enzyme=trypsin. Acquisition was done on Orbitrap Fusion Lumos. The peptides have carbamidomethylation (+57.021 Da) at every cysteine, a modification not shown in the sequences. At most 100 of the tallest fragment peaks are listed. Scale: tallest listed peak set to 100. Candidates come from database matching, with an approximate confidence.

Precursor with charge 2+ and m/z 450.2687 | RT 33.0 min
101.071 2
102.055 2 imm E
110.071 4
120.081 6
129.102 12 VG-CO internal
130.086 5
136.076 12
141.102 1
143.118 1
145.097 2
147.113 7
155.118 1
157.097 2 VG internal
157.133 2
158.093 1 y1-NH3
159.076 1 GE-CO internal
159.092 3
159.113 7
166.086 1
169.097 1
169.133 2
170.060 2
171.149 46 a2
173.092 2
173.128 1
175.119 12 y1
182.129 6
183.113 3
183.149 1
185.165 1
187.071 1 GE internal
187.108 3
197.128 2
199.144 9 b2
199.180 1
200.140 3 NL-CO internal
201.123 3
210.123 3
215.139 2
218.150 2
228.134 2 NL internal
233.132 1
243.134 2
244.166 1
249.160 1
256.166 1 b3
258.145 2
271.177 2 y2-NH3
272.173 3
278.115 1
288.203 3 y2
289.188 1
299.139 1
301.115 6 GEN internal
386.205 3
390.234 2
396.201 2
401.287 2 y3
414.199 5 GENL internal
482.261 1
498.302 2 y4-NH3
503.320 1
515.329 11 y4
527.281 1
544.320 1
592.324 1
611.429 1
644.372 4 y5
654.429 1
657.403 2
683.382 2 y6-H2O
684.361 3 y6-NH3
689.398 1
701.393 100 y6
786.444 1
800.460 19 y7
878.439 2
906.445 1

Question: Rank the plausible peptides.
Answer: {"VVGENLIR": "99%"}